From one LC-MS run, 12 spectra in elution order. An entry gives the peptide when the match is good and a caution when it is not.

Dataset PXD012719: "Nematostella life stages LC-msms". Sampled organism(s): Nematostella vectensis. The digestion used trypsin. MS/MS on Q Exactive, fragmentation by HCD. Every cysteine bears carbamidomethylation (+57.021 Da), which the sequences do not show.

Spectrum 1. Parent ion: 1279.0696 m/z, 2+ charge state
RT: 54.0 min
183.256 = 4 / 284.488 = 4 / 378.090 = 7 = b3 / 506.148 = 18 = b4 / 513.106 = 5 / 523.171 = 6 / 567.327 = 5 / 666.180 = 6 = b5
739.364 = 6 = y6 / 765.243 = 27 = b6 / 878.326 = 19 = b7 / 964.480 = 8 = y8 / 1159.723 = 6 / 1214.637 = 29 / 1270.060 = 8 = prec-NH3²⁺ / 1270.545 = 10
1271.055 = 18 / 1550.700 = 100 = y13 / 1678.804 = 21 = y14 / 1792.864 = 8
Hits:
1. CGCQCVIKPSQCNPQTQTFSR isolated at M+1 - 90%
Backbone bonds with an ion: 8 of 20
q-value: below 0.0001
Measured neutral mass: 2556.125 Da (M+1 peak)
Residues whose order the peaks leave open: C1-C3, P9-N13, P14-Q15, T16-R21

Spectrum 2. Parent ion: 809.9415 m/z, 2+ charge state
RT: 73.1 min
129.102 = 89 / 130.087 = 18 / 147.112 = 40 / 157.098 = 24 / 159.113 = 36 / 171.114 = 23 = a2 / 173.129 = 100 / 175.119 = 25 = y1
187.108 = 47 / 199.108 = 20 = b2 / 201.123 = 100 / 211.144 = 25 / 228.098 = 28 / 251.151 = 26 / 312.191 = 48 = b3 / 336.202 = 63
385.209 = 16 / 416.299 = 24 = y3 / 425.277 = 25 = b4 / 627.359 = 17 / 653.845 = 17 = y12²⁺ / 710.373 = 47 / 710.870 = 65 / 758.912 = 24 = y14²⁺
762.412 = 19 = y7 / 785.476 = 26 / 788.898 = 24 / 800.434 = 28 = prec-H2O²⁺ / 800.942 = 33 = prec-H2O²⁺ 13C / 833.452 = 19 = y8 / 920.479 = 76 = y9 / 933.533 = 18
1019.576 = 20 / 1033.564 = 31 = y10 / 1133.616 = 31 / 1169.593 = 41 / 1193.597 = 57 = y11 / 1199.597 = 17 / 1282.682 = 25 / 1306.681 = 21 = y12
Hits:
1. TPLLCISASGSDKLR isolated at M+1 - 99%
Backbone bonds with an ion: 10 of 14
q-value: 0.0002
Measured neutral mass: 1617.868 Da (M+1 peak)
Residues whose order the peaks leave open: S9-D12, K13-L14

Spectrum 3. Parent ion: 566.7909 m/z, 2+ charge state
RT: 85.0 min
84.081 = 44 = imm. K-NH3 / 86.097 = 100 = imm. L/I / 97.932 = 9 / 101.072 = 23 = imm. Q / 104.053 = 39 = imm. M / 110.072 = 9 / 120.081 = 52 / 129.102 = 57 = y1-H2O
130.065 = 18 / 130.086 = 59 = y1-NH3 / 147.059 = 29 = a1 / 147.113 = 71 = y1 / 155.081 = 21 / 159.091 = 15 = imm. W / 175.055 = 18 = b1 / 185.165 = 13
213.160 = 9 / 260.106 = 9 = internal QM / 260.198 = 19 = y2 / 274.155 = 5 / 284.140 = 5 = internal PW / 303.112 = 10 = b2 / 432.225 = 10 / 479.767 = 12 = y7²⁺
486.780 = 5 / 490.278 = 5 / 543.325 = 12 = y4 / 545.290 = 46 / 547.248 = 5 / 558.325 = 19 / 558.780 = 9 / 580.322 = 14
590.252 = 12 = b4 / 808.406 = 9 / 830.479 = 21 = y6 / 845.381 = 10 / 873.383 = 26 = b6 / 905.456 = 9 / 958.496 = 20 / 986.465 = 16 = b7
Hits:
1. (+43.01)-MQMRPWLK - 85%
Backbone bonds with an ion: 5 of 7
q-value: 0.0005
Measured neutral mass: 1131.567 Da
Residues whose order the peaks leave open: M3-R4, P5-W6

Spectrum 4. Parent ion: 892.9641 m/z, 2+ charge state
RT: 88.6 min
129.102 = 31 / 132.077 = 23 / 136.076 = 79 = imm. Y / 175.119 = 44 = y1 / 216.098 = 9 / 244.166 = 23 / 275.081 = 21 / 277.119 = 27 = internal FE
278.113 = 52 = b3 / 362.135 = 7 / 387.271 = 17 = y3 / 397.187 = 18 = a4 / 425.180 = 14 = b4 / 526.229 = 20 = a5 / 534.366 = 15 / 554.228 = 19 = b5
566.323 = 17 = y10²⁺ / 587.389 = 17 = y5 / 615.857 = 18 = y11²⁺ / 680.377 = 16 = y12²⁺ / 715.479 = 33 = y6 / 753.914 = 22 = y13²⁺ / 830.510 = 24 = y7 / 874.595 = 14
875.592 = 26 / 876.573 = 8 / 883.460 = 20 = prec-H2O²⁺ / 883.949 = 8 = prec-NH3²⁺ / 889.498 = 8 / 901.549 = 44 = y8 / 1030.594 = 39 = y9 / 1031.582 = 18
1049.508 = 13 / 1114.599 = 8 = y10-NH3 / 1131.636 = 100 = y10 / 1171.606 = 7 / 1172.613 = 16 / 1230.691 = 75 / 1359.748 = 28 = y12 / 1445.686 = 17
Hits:
1. GGYFEVTEADKSILVR isolated at M+1 - 99%
Backbone bonds with an ion: 11 of 15
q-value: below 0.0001
Measured neutral mass: 1783.914 Da (M+1 peak)
Residues whose order the peaks leave open: G1-Y3, S12-I13, L14-V15

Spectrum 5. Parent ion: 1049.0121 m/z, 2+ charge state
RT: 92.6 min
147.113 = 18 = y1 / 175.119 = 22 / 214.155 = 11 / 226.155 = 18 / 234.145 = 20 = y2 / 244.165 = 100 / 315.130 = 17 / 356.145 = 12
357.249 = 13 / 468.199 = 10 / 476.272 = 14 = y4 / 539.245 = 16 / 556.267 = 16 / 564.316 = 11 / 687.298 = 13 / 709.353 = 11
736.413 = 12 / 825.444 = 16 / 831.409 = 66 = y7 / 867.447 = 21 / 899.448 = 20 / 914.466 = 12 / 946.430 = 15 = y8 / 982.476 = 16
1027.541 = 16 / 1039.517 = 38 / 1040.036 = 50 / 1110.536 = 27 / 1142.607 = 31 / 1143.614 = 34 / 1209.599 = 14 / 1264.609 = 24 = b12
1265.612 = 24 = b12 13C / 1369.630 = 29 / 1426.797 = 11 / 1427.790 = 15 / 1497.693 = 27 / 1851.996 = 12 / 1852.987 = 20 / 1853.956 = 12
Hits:
1. EGATSSKDFLLDPEELESK isolated at M+2 - 85%
Backbone bonds with an ion: 5 of 18
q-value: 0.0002
Measured neutral mass: 2096.010 Da (M+2 peak)
Residues whose order the peaks leave open: E1-L11, P13-E15, L16-E17

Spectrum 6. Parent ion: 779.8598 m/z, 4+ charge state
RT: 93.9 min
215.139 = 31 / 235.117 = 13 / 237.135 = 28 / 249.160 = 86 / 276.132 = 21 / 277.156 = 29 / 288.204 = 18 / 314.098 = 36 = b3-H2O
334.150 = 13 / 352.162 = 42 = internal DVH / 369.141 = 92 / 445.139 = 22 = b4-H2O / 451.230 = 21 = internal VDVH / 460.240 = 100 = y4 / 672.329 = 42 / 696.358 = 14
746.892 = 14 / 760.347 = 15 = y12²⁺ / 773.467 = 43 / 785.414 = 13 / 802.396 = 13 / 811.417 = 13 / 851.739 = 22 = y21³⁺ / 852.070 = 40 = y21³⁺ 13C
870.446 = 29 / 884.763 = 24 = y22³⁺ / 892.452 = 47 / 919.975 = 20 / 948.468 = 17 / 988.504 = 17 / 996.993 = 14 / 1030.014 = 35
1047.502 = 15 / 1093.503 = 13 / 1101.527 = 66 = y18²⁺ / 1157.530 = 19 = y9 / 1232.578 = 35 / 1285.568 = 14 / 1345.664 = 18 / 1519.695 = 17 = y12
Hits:
1. ESDMVDVHPVVCLNPHQFYCQVPSEK isolated at M+2 - 90%
Backbone bonds with an ion: 6 of 25
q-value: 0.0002
Measured neutral mass: 3115.410 Da (M+2 peak)
Residues whose order the peaks leave open: E1-M4, D6-H8, P9-N14, P15-Q17, F18-V22, P23-K26

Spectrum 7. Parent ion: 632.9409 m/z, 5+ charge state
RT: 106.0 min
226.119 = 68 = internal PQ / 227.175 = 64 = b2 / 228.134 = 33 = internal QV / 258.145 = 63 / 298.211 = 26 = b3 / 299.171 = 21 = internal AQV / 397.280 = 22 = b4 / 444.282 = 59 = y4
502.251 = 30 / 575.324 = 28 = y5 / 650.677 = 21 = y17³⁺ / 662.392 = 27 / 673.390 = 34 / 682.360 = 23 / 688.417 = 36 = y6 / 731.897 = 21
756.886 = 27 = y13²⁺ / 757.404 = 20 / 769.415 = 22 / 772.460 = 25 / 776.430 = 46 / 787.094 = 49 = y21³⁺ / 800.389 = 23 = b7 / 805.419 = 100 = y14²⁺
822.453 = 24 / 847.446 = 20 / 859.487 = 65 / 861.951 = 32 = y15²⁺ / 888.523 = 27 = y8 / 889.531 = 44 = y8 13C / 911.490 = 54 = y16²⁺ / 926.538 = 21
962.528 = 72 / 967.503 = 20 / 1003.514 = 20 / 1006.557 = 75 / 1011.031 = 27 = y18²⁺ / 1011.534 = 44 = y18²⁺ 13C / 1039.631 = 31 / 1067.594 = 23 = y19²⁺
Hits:
1. LLAVENCPQIAQVLPHEDKDSILMPTVK isolated at M+2 - 98%
Backbone bonds with an ion: 15 of 27
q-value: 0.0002
Measured neutral mass: 3159.668 Da (M+2 peak)
Residues whose order the peaks leave open: E5-C7, P8-Q9, H16-D20, S21-I22, P25-K28

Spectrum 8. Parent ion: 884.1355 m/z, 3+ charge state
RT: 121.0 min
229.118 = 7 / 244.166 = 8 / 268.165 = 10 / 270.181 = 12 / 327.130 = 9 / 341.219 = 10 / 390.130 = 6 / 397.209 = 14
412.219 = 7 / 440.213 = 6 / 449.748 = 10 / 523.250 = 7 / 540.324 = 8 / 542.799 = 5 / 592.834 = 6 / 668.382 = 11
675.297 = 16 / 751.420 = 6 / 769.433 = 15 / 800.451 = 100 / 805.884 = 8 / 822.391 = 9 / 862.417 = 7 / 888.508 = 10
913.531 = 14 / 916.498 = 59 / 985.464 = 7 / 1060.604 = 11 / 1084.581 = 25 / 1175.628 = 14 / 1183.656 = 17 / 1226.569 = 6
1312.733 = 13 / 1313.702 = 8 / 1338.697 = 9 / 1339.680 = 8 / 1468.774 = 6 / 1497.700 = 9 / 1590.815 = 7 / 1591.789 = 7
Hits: no confident match
Measured neutral mass: 2649.385 Da

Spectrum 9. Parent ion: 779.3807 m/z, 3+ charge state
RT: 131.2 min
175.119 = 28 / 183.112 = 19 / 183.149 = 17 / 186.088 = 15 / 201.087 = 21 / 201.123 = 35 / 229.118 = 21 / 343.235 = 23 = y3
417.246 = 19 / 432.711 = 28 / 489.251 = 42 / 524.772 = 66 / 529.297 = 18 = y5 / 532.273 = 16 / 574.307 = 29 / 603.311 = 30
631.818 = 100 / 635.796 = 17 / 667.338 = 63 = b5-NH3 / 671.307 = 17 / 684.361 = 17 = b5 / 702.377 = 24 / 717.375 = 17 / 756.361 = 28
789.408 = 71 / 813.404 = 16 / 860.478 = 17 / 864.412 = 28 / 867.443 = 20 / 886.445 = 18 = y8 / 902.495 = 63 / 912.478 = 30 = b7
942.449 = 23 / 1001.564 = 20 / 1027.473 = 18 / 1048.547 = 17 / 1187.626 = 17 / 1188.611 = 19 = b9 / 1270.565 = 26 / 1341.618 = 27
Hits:
1. MRPLWLDFEN(+0.98)FDELGEPVK - 70%
2. MRPLWLDFENFDELGEPVK isolated at M+1 - 5%
A deamidated peptide is hard to tell from a heavier isotope of the unmodified one.
Measured neutral mass: 2335.120 Da

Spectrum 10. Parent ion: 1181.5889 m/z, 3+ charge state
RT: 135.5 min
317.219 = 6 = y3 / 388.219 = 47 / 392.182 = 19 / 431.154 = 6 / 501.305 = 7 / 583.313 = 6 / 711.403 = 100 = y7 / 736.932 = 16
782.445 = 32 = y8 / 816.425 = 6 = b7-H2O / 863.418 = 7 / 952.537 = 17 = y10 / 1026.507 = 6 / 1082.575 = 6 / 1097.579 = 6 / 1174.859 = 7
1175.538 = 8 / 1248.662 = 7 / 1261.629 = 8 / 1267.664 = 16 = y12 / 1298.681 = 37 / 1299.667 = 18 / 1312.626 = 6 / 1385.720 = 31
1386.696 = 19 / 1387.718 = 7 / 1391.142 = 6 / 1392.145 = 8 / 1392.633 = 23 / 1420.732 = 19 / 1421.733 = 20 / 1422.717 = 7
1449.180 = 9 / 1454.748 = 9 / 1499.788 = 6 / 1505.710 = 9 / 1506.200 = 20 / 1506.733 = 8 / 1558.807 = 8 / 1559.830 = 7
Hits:
1. TFQKDTIFTNVAVTSDGDFWWEGLAPPAEGIK isolated at M+2 - 55%
Measured neutral mass: 3541.745 Da (M+2 peak)

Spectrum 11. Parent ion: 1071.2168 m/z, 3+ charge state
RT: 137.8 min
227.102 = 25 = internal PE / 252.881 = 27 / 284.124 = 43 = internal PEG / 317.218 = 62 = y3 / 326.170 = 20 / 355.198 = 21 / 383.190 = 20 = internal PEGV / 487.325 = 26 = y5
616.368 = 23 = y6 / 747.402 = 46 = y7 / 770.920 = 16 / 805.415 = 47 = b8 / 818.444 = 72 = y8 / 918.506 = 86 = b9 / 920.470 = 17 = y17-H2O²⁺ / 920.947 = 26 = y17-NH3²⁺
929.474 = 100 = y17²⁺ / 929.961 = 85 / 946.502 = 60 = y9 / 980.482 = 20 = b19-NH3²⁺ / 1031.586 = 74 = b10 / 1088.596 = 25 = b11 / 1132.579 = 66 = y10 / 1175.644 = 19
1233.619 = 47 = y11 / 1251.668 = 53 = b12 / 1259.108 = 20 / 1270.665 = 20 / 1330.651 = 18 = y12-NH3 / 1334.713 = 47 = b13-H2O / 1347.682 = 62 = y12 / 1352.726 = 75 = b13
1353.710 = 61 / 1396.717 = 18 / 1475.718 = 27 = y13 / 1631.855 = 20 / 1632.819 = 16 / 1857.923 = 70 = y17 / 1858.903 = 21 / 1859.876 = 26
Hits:
1. LPHSIAEGIIGYTPEGVQNTWQAMEGLVAK isolated at M+2 - 90%
2. LPHSIAEGIIGYTPEGVQ(+0.98)NTWQAMEGLVAK isolated at M+1 - 5%
A deamidated peptide is hard to tell from a heavier isotope of the unmodified one.
Backbone bonds with an ion: 16 of 29
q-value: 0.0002
Measured neutral mass: 3210.629 Da (M+2 peak)
Residues whose order the peaks leave open: L1-G8, P14-V17, G26-L27, V28-K30

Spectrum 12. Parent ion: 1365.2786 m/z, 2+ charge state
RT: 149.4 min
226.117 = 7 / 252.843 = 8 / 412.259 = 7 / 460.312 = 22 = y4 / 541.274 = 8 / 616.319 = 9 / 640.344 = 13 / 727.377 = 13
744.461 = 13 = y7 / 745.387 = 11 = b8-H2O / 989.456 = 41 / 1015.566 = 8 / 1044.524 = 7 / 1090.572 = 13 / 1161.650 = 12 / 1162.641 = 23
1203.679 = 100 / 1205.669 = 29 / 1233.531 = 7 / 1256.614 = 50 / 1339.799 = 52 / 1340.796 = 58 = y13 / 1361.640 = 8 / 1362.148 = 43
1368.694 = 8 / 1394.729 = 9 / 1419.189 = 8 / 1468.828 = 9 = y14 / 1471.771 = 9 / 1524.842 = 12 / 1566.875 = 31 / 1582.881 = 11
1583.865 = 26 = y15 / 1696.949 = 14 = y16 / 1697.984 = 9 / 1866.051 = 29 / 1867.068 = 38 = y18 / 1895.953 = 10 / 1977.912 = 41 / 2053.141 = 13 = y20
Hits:
1. GFLTASVSVGLLDQPGTN(+0.98)LINAVTLVK isolated at M+1 - 45%
2. GFLTASVSVGLLDQ(+0.98)PGTNLINAVTLVK isolated at M+1 - 40%
Measured neutral mass: 2728.543 Da (M+1 peak)